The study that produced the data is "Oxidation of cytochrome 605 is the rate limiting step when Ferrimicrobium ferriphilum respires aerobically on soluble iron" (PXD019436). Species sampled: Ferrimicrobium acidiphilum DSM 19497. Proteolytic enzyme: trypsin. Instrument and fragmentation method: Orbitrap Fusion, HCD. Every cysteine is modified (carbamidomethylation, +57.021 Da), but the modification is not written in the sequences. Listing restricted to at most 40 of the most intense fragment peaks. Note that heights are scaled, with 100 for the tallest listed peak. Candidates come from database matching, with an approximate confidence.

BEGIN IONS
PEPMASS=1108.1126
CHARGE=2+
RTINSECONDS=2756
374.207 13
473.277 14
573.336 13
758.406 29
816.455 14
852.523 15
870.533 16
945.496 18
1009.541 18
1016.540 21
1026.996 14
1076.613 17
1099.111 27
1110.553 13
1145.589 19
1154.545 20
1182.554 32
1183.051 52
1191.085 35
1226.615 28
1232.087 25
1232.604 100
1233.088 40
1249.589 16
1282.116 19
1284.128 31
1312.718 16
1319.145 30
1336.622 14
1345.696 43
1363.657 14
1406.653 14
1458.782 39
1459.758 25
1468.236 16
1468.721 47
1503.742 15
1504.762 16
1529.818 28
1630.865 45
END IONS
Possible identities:
  LGSLTLTALLSEAEKDEIVGR (0.99)
Formula: C96H167N25O34
Calculated monoisotopic mass: 2214.2107 Da
Precursor mass error: -0.0 ppm
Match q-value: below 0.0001
Source protein: Integration host factor-like helix-two turn-helix domain-containing protein (FEAC_19520, A0A0D8FVS0)
Protein positions: 35-55
Precursor neutral mass: 2214.211 Da
Order not fixed by the main ion series: L1-L6, K15-D16, E17-R21
Fragment assignments: 573.34 is y5; 816.46 is y7; 852.52 is b9-H2O; 870.53 is b9; 945.50 is y8; 1016.54 is y9; 1099.11 is parent-H2O(2+); 1145.59 is y10; 1232.60 is y11; 1345.70 is y12; 1458.78 is y13; 1529.82 is y14; 1630.87 is y15